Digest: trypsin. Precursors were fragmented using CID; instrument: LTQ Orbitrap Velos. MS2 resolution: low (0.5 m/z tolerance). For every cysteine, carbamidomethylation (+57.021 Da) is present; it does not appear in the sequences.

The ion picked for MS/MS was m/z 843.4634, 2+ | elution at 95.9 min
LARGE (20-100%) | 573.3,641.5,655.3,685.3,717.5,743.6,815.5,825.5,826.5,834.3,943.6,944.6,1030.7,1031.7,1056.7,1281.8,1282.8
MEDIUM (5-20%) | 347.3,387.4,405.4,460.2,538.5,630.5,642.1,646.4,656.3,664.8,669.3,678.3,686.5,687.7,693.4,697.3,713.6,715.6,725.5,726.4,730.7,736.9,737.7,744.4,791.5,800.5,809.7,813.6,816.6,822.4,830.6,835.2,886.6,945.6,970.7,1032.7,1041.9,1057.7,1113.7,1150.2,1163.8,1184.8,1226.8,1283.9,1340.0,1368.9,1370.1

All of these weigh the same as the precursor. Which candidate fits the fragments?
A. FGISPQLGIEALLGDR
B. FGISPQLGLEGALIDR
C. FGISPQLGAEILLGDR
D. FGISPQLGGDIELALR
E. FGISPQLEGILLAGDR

The answer is FGISPQLGAEILLGDR, option C. Matched b and y ions: 18 for A, 13 for B, 20 for C, 12 for D and 12 for E.

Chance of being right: 99%
Peaks accounted for: [(347.3, "y3"), (405.4, "b4"), (460.2, "y4"), (573.3, "y5"), (630.5, "b6"), (641.5, "y12++"), (685.3, "y13++"), (686.5, "y6"), (715.6, "a7"), (725.5, "b7-H2O"), (726.4, "b7-NH3"), (743.6, "b7"), (800.5, "b8"), (815.5, "y7"), (834.3, "parent-H2O++"), (886.6, "y8"), (943.6, "y9"), (944.6, "y9 isotope"), (1056.7, "y10"), (1057.7, "y10 isotope"), (1113.7, "b11"), (1184.8, "y11"), (1226.8, "b12"), (1281.8, "y12"), (1282.8, "y12 isotope"), (1340.0, "b13")]